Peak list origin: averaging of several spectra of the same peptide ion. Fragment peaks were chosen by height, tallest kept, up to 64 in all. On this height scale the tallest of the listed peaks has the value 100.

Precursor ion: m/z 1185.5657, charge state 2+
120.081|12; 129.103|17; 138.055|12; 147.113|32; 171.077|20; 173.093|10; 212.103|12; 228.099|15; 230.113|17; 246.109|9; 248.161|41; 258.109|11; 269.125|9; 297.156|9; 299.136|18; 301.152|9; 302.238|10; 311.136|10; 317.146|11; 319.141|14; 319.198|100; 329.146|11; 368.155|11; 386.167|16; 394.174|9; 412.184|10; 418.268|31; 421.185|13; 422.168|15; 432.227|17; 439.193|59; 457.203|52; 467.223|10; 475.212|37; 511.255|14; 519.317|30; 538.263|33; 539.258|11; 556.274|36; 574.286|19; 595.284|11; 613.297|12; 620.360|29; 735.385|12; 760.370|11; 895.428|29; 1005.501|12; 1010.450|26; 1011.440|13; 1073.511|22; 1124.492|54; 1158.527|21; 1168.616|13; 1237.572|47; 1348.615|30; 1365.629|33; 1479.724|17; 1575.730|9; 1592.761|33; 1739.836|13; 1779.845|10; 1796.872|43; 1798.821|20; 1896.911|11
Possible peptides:
1. GATSSAVGFNIQLNDC[Carbamidomethyl]DTTVATK (very strong)
Modified residues: carbamidomethylation on C16
Order not shown by the fragments: G1-T3, S5-A6, N10-I11
What each peak is: imm F (120.08), y1-H2O (129.10), y1 (147.11), int. AT (173.09), b3-H2O (212.10), int. SSA-H2O (228.10), b3 (230.11), int. SSA (246.11), y2 (248.16), b4-H2O (299.14), b4 (317.15), int. GFN (319.14), y3 (319.20), b5-H2O (386.17), y4 (418.27), int. GFNI (432.23), b6-H2O (457.20), b6 (475.21), y5 (519.32), b7-H2O (556.27), b7 (574.29), b8-H2O (613.30), y6 (620.36), y7 (735.39), b9-H2O (760.37), y8 (895.43), b11 (1005.50), y9 (1010.45), y9+i (1011.44), y10 (1124.49), y11 (1237.57), y12-NH3 (1348.62), y12 (1365.63), y14-NH3 (1575.73), y14 (1592.76), y15 (1739.84), y16-NH3 (1779.85), y16 (1796.87)

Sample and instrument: Species: Escherichia coli. How were the ions fragmented? By HCD.